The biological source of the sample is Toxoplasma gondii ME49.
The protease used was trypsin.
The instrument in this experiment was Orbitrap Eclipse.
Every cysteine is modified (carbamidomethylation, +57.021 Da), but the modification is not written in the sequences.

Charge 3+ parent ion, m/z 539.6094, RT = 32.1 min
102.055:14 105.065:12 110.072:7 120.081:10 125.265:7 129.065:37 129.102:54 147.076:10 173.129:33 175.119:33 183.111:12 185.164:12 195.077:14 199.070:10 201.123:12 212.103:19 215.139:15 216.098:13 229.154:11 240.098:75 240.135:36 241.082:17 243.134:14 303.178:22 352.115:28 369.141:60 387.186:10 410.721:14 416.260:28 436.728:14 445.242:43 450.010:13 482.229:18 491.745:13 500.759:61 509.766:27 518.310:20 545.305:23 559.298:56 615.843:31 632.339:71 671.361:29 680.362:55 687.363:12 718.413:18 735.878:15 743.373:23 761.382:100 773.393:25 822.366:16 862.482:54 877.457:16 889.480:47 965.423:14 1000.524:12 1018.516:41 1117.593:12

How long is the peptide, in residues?
Length: 13 residues.

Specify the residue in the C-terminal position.
Arginine, written R.

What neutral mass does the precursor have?
M = (m/z − 1.00728) × 3 = 1615.806 Da.

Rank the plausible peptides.
* EQELVEKESELQR, probability 99%

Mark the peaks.
a1 102.055 | y1 175.119 | internal-EL-CO 215.139 | b2-H2O 240.098 | b2-NH3 241.082 | internal-EL 243.134 | y2 303.178 | b3-H2O 369.141 | internal-EKE 387.186 | y3 416.260 | y7-NH3++ 436.728 | y7++ 445.242 | b4-H2O 482.229 | y8-H2O++ 500.759 | y8++ 509.766 | y4 545.305 | y9++ 559.298 | y10++ 615.843 | y5 632.339 | y11-H2O++ 671.361 | y11++ 680.362 | y12-NH3++ 735.878 | y6-H2O 743.373 | y6 761.382 | y7 889.480 | y8-H2O 1000.524 | y8 1018.516 | y9 1117.593